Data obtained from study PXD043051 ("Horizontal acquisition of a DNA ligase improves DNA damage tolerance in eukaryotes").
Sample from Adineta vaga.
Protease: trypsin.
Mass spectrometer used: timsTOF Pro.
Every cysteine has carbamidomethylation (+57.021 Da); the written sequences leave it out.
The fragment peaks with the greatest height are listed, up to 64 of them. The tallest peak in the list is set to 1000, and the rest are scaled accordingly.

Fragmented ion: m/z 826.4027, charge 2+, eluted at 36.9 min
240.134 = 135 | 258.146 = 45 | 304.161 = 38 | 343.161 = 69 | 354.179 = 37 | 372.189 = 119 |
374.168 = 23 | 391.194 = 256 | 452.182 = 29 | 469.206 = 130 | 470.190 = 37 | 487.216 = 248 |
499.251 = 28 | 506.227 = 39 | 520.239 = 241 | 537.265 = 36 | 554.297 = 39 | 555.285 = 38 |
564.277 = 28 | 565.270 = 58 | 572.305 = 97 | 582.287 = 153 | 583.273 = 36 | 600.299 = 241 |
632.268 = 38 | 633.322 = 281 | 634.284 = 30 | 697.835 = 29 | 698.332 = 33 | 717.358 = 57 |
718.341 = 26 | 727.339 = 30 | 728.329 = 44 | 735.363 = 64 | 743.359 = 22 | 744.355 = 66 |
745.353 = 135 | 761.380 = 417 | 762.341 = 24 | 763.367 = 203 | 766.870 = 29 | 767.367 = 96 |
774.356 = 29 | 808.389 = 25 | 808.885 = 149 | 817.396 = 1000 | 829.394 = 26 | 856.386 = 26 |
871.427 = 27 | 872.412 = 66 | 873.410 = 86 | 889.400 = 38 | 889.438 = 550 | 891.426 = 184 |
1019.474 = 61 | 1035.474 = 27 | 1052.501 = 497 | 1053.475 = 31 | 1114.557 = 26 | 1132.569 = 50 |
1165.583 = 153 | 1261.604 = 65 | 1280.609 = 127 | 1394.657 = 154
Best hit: EKNDIYQQLESER
How sure: 50%
Close rivals: EKNDLYQQLESER [50%]
These differ only by I and L, which have the same mass.
Fragment annotation under the best match: 304.161 y(2); 391.194 y(3); 520.239 y(4); 633.322 y(5); 761.380 y(6); 889.438 y(7); 1052.501 y(8); 1165.583 y(9); 1280.609 y(10); 1394.657 y(11); 697.835 y(11)²⁺; 258.146 b(2); 372.189 b(3); 487.216 b(4); 600.299 b(5); 763.367 b(6); 891.426 b(7); 1019.474 b(8); 1132.569 b(9); 1261.604 b(10); 374.168 y(3)-NH3; 743.359 y(6)-H2O; 744.355 y(6)-NH3; 871.427 y(7)-H2O; 872.412 y(7)-NH3; 1035.474 y(8)-NH3; 240.134 b(2)-H2O; 354.179 b(3)-H2O; 469.206 b(4)-H2O; 470.190 b(4)-NH3; 582.287 b(5)-H2O; 583.273 b(5)-NH3; 745.353 b(6)-H2O; 873.410 b(7)-H2O; 1114.557 b(9)-H2O; 572.305 a(5); 817.396 parent-H2O²⁺; 343.161 internal NDI; 499.251 internal QQLE; 506.227 internal NDIY; 698.332 y(11)²⁺ iso1